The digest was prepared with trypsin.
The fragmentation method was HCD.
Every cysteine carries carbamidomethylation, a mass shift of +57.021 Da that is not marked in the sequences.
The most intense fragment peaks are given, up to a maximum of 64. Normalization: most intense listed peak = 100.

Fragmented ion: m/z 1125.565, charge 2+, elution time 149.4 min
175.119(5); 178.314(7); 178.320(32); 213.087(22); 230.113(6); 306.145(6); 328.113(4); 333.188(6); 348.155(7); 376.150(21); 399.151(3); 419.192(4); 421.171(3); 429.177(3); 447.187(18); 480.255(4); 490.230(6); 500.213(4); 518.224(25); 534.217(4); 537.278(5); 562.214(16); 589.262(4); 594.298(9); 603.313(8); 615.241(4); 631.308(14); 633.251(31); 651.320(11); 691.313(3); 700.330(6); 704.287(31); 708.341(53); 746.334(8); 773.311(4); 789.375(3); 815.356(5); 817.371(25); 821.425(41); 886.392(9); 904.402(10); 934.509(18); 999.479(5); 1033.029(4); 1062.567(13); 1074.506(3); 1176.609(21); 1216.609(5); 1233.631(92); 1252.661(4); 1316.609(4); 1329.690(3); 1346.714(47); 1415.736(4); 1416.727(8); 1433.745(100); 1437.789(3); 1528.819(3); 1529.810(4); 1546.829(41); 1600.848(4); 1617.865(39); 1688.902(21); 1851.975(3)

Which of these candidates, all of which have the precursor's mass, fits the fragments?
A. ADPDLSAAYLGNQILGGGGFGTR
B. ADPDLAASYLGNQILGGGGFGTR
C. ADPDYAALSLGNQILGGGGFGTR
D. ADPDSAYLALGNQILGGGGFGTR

Choice C (ADPDYAALSLGNQILGGGGFGTR). The b and y ion matches total 18 for A, 18 for B, 26 for C and 18 for D.

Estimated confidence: 99%
Assignments:
175.119 → y1
213.087 → internal DP
306.145 → internal YAA
328.113 → internal DPD
333.188 → y3
376.150 → internal PDY
399.151 → b4
421.171 → internal DYAA
447.187 → internal PDYA
480.255 → y4
518.224 → internal PDYAA
534.217 → a5
537.278 → y5
562.214 → b5
594.298 → y6
615.241 → b6-H2O
631.308 → internal PDYAAL
633.251 → b6
651.320 → y7
691.313 → y8-NH3
704.287 → b7
708.341 → y8
789.375 → a8
817.371 → b8
821.425 → y9
886.392 → b9-H2O
904.402 → b9
934.509 → y10
999.479 → b10-H2O
1062.567 → y11
1074.506 → b11
1176.609 → y12
1216.609 → y13-NH3
1233.631 → y13
1316.609 → b13
1329.690 → y14-NH3
1346.714 → y14
1415.736 → y15-H2O
1416.727 → y15-NH3
1433.745 → y15
1528.819 → y16-H2O
1529.810 → y16-NH3
1546.829 → y16
1600.848 → y17-NH3
1617.865 → y17
1688.902 → y18
1851.975 → y19